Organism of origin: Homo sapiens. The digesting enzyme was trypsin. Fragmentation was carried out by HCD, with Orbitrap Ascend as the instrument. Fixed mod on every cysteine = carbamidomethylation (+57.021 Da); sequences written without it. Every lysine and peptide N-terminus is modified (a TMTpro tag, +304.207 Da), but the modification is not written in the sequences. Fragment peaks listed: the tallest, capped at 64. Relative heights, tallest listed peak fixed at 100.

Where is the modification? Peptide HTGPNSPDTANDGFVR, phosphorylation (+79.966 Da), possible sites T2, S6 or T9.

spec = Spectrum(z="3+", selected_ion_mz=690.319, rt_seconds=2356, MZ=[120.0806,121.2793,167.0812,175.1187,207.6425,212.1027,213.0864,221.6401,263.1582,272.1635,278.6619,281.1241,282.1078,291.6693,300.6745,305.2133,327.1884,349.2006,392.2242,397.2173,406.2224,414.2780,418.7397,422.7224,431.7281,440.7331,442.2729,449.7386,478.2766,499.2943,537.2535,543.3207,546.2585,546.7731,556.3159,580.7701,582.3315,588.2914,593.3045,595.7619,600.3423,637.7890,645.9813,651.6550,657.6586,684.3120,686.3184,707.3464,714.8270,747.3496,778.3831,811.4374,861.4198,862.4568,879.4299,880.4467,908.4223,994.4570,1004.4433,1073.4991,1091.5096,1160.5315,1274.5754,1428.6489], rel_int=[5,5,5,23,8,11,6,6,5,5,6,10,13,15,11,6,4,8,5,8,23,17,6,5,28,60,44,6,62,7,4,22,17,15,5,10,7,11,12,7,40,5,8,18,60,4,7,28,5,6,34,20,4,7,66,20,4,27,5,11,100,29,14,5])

y8 at 879.4299, y9 at 994.4570 and y10 at 1091.5096 can be matched with the modification on S6, but not with it on T9. S6 fits b5(2+) at 406.2224, b2 at 543.3207 and b3 at 600.3423; the alternative, T2, fails to. site: S6 | peptide: HTGPNS[Phospho]PDTANDGFVR.

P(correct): 99%
Peaks accounted for: 120.0806 -> Imm-F, 175.1187 -> y1, 212.1027 -> internal PN, 213.0864 -> internal PD, 221.6401 -> b1(2+), 263.1582 -> b2-18(2+), 272.1635 -> b2(2+), 291.6693 -> b3-18(2+), 300.6745 -> b3(2+), 305.2133 -> intact tag, 349.2006 -> b4(2+), 397.2173 -> b5-18(2+), 406.2224 -> b5(2+), 414.2780 -> a1, 440.7331 -> b6-98(2+), 442.2729 -> b1, 478.2766 -> y4, 537.2535 -> y10-18(2+), 543.3207 -> b2, 546.2585 -> y10(2+), 546.7731 -> b8-98(2+), 580.7701 -> y11-98(2+), 582.3315 -> b3-18, 593.3045 -> y5, 595.7619 -> b8(2+), 600.3423 -> b3, 637.7890 -> y12-98(2+), 657.6586 -> precursor-98(3+), 684.3120 -> precursor-18(3+), 686.3184 -> y13-98(2+), 707.3464 -> y6, 714.8270 -> y14-98(2+), 747.3496 -> b12-98(2+), 778.3831 -> y7, 811.4374 -> b5, 861.4198 -> y8-18, 879.4299 -> y8, 994.4570 -> y9, 1073.4991 -> y10-18, 1091.5096 -> y10, 1160.5315 -> y11-98, 1274.5754 -> y12-98, 1428.6489 -> y14-98